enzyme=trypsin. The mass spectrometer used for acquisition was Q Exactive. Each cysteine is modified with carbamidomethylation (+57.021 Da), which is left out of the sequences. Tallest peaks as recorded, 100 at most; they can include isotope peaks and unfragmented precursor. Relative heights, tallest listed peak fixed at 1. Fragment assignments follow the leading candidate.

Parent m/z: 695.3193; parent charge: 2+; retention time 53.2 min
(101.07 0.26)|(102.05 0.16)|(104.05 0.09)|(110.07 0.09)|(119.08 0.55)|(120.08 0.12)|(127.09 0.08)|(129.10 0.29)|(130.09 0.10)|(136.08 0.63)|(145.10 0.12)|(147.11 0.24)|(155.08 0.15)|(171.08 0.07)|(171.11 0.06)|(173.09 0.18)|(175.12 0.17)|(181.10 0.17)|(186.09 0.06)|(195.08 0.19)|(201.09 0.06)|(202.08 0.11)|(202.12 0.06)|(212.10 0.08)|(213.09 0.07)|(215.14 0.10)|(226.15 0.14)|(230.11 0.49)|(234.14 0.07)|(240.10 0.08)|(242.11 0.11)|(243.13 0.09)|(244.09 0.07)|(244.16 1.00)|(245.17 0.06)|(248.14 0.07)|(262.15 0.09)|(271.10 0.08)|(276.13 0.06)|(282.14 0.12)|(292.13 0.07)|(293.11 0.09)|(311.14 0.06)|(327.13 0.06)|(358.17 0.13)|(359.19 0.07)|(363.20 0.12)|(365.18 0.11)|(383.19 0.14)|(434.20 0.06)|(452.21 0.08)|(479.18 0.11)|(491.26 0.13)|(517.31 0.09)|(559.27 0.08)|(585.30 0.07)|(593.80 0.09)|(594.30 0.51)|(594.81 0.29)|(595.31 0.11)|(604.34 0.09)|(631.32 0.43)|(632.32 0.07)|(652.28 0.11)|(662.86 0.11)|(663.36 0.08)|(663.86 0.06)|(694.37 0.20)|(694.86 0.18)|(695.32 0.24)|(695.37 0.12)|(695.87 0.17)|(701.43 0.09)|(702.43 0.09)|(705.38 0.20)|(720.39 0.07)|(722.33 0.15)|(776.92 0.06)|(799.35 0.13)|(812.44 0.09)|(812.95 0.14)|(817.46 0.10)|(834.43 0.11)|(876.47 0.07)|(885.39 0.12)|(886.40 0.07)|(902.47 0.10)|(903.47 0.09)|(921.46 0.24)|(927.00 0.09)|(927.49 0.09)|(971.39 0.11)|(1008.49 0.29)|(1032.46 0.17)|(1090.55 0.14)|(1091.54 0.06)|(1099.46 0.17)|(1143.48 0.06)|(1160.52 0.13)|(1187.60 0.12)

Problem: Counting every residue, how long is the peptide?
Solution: 11 residues long.

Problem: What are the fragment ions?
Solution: 147.11 -> y1 | 244.16 -> y2 | 359.19 -> y3 | 559.27 -> y5 | 722.33 -> y6 | 885.39 -> y7 | 1032.46 -> y8 | 1160.52 -> y9 | 230.11 -> b2 | 358.17 -> b3 | 129.10 -> y1-H2O | 130.09 -> y1-NH3 | 226.15 -> y2-H2O | 1143.48 -> y9-NH3 | 212.10 -> b2-H2O | 213.09 -> b2-NH3 | 202.12 -> a2 | 695.32 -> parent++ | 479.18 -> YEAD internal | 101.07 -> Imm-Q | 102.05 -> Imm-E | 120.08 -> Imm-F | 136.08 -> Imm-Y | 245.17 -> y2 isotope | 886.40 -> y7 isotope

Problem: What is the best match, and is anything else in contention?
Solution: TQQFYYEADPK
Estimated confidence: 0.99

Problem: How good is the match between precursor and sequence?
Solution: Against the calculated m/z of 695.3197, the error is -0.6 ppm.

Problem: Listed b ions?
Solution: b2 and b3.

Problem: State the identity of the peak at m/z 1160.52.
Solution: Peak m/z 1160.52 -> y9: the last 9 residues (QFYYEADPK), charge 1+.

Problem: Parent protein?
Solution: Alpha-1,4 glucan phosphorylase (PYGL, A0A671WE08), residues 71 to 81.